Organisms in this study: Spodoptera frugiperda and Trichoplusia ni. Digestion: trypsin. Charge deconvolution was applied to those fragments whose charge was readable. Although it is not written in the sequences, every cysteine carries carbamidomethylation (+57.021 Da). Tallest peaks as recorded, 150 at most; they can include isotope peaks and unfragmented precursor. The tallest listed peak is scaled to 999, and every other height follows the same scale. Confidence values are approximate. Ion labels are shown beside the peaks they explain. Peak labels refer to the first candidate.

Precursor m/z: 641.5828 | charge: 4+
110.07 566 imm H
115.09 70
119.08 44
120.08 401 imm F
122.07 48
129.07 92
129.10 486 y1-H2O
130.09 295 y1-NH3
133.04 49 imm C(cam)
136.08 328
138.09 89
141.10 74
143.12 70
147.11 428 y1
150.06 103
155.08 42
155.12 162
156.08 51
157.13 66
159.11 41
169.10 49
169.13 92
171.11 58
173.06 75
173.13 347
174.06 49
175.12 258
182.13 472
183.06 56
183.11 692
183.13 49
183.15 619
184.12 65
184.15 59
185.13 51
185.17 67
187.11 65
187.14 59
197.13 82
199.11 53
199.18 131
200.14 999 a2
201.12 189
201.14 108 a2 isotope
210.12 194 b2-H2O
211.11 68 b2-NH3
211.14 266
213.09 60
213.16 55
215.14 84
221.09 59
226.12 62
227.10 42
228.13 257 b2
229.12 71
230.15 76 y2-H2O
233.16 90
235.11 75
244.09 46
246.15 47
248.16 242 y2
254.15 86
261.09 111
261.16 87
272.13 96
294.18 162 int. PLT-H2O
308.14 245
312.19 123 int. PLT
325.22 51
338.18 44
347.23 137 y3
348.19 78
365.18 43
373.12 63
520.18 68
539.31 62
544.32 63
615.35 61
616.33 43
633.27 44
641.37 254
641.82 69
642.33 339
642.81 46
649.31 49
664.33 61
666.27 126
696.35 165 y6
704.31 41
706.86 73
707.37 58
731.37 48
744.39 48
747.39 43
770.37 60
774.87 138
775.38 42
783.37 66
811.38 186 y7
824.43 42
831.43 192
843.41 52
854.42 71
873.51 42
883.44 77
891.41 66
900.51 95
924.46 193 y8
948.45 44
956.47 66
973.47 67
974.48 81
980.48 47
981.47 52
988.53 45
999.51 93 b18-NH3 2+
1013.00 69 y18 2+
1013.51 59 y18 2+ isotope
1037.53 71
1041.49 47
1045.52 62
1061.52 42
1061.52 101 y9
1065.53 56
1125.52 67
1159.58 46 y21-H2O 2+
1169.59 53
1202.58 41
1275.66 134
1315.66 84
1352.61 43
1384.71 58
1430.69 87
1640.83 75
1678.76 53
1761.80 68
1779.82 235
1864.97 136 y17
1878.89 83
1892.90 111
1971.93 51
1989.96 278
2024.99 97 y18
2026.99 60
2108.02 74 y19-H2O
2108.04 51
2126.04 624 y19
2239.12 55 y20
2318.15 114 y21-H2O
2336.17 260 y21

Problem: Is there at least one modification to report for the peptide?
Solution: No modifications to list.

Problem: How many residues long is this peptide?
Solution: 23 residues in total.

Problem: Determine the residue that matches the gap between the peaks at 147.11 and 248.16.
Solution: That is a gap of 101.05, so it matches threonine (T) (residue mass 101.05).

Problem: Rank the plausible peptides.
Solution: {"QVPLTCGGHTRPVVHLDFSDVTK": "firm"}

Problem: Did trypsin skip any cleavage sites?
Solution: Zero.

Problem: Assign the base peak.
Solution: What appears at m/z 200.14 is a2, namely the first 2 residues (QV), charge 1+, minus CO.

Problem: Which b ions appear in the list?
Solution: b2.

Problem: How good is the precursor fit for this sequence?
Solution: Against the calculated m/z of 641.5826, the error is +0.3 ppm.